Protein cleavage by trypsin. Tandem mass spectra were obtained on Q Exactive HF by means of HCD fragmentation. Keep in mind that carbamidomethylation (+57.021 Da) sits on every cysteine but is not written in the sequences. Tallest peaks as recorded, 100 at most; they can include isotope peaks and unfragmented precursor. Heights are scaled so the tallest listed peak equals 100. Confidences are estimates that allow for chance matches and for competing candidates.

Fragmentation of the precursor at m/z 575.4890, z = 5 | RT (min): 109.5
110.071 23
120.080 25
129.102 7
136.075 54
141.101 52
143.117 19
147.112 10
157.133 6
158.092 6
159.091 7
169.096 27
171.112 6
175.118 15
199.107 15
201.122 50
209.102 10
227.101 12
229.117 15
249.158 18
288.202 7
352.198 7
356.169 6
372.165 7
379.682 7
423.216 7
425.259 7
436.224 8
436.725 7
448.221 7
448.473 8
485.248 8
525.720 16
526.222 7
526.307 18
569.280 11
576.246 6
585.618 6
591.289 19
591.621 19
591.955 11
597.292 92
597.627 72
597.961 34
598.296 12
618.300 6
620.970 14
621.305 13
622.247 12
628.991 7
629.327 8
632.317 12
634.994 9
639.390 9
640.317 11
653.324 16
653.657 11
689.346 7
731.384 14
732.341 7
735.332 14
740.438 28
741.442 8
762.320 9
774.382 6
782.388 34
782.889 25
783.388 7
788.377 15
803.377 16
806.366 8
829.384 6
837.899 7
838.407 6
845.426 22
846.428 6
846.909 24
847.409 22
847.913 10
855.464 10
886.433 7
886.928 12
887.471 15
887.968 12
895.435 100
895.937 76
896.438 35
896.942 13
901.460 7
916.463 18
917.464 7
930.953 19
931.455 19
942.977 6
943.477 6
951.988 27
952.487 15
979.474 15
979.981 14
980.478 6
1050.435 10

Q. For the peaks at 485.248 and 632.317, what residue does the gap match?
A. It works out to 147.069, which fits phenylalanine (F) (residue mass 147.068).

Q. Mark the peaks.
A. [(175.118, "y1+"), (288.202, "y2+"), (425.259, "y3+"), (526.307, "y4+"), (639.390, "y5+"), (740.438, "y6+"), (855.464, "y7+"), (689.346, "y11++"), (782.388, "y12++"), (846.909, "y13++"), (895.435, "y14++"), (597.292, "y14+++"), (930.953, "y15++"), (620.970, "y15+++"), (979.474, "y16++"), (653.324, "y16+++"), (485.248, "b4+"), (632.317, "b5+"), (731.384, "b6+"), (845.426, "b7+"), (423.216, "b7++"), (916.463, "b8+"), (158.092, "y1-NH3+"), (837.899, "y13-H2O++"), (886.433, "y14-H2O++"), (886.928, "y14-NH3++"), (249.158, "a2+"), (141.101, "int(AP-CO)"), (169.096, "int(AP)"), (199.107, "int(PE-CO)"), (209.102, "int(AH)"), (227.101, "int(PE)"), (352.198, "int(LTH)"), (356.169, "int(AHF)"), (372.165, "int(YAH)"), (110.071, "imm(H)"), (120.080, "imm(F)"), (136.075, "imm(Y)"), (159.091, "imm(W)"), (597.627, "y14+++ iso1"), (597.961, "y14+++ iso2"), (598.296, "y14+++ iso3"), (621.305, "y15+++ iso1"), (653.657, "y16+++ iso1"), (741.442, "y6+ iso1"), (782.889, "y12++ iso1"), (783.388, "y12++ iso2"), (838.407, "y13-H2O++ iso1"), (846.428, "b7+ iso1"), (847.409, "y13++ iso1"), (847.913, "y13++ iso2"), (895.937, "y14++ iso1"), (896.438, "y14++ iso2"), (896.942, "y14++ iso3"), (917.464, "b8+ iso1"), (931.455, "y15++ iso1"), (979.981, "y16++ iso1"), (980.478, "y16++ iso2")]

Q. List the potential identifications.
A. LYAHFVNAPAPEWNRDHDTLTHLR
Probability correct: 99%
Other contenders: none in contention

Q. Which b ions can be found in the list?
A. b4, b5, b6, b7 and b8.

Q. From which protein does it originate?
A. Thylakoid lumenal 19 kDa protein, chloroplastic (At3g63540, P82658, Arabidopsis thaliana), residues 197 to 220 (other genes whose proteins hold it: 1).

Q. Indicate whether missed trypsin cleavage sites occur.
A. Uncut after R15; total 1.

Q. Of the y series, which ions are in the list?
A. y1, y2, y3, y4, y5, y6, y7, y11, y12, y13, y14, y15 and y16.